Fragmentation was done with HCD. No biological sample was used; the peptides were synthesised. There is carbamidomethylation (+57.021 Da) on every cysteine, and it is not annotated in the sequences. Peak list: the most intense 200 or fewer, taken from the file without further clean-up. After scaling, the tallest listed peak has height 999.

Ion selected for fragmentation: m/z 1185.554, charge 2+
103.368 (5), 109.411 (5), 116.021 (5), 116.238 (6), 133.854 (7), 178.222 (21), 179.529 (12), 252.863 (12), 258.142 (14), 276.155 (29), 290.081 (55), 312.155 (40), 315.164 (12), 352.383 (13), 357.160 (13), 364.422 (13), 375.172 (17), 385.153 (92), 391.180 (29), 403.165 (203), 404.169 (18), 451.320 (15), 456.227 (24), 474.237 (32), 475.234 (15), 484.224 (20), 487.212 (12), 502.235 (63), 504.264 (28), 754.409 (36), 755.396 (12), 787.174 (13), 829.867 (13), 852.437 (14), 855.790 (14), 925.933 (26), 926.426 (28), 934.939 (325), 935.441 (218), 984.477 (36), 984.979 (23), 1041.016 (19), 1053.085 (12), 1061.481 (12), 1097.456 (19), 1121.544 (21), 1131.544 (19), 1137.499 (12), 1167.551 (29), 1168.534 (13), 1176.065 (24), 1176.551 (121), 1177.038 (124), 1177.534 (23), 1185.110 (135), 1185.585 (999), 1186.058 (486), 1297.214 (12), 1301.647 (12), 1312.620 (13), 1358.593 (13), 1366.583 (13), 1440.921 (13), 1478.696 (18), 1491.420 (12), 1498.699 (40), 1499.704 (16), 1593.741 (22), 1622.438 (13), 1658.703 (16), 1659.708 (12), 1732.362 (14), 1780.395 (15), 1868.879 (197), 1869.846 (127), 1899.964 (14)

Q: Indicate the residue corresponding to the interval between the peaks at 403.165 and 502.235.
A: Observed 99.070, residue mass 99.068, matched to valine (V).

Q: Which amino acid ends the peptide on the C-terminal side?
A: K, that is, lysine.

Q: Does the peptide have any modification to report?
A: No, none.

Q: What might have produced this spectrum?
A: ECLVPLCGEEENSVHILDEK
How sure: almost certain, 99%
Next best: none in contention

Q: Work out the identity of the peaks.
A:
258.142  y(2)-H2O
276.155  y(2)
290.081  b(2)
375.172  a(3)
385.153  b(3)-H2O
391.180  y(3)
403.165  b(3)
404.169  b(3) 13C
474.237  a(4)
484.224  b(4)-H2O
502.235  b(4)
504.264  y(4)
754.409  y(6)
829.867  y(14)++
925.933  y(16)-H2O++
934.939  y(16)++
935.441  y(16)++ 13C
984.477  y(17)++
984.979  y(17)++ 13C
1041.016  y(18)++
1176.551  precursor-H2O++
1177.038  precursor-NH3++
1177.534  precursor-NH3++ 13C
1312.620  y(11)
1498.699  y(13)
1499.704  y(13) 13C
1658.703  y(14)
1659.708  y(14) 13C
1868.879  y(16)

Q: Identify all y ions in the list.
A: y2, y3, y4, y6, y11, y13, y14, y16, y17 and y18.

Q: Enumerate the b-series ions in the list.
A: b2, b3 and b4.